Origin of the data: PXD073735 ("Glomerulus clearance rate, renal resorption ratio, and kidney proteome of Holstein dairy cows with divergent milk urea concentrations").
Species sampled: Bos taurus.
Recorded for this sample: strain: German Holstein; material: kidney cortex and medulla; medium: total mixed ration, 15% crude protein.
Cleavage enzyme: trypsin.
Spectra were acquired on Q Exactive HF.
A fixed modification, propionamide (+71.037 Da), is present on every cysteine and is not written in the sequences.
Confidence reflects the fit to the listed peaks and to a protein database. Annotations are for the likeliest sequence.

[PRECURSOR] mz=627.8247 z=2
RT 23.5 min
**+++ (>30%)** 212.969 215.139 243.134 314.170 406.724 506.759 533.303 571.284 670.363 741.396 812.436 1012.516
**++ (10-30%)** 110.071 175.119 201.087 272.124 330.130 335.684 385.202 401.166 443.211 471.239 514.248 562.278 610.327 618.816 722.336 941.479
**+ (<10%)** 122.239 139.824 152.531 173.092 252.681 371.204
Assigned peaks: {"670.363": "y6", "506.759": "y10^2", "243.134": "b2", "533.303": "y5", "215.139": "a2", "812.436": "y8", "741.396": "y7", "1012.516": "y10", "406.724": "y8^2", "571.284": "y11^2", "314.170": "b3", "941.479": "y9", "562.278": "y11-18^2", "201.087": "EA internal", "335.684": "y6^2", "175.119": "y1", "272.124": "AEA internal", "618.816": "precursor-18^2", "471.239": "y9^2", "514.248": "b5", "330.130": "EAE internal", "401.166": "EAEA internal", "110.071": "immonium H", "443.211": "b4", "173.092": "EA-28 internal", "371.204": "y7^2"}
Putative IDs:
- IEAEAAHGTVTR	near certain
Modifications: none; Formula: C52H87N17O19; Mass error: -1.2 ppm; Explained intensity: 90%; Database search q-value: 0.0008; Protein: Isocitrate dehydrogenase [NADP], mitochondrial (IDH2, Q04467); Location: 342-353; Neutral mass: 1253.635 Da; Residues whose order the peaks leave open: G8-T11